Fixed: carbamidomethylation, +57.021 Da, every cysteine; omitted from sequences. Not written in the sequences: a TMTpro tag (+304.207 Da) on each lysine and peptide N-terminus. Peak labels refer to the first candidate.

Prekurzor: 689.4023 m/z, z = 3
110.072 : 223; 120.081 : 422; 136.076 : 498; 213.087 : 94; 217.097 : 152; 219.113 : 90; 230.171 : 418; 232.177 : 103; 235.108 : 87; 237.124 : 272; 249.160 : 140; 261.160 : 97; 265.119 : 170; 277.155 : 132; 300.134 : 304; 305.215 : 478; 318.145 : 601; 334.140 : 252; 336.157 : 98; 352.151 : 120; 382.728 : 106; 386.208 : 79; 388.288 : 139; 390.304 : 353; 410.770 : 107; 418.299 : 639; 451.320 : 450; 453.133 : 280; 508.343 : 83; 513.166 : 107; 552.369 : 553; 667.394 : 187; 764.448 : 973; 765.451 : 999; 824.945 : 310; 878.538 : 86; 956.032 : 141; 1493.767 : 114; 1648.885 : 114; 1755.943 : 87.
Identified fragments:
| m/z | ion |
|---|---|
| 451.320 | y1 +K |
| 410.770 | y4^2+ +RVN |
| 1648.885 | y12 |
| 824.945 | y12^2+ |
| 418.299 | b1 +I |
| 390.304 | a1 |
| 305.215 | cleaved tag |
Candidates:
1. IPSSEEIADRVNK - fairly high
Modifications: only the fixed ones
Theoretical neutral mass: 2065.1665 Da
Precursor mass error: +9.0 ppm
Matched intensity: 23%

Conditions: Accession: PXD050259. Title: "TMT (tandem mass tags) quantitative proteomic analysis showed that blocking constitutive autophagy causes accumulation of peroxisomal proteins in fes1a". The sample was obtained from Arabidopsis thaliana. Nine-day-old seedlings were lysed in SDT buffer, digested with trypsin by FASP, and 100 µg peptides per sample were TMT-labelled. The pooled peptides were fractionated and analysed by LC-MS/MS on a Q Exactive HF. The proteins had been digested by trypsin. These are HCD spectra acquired on Q Exactive HF.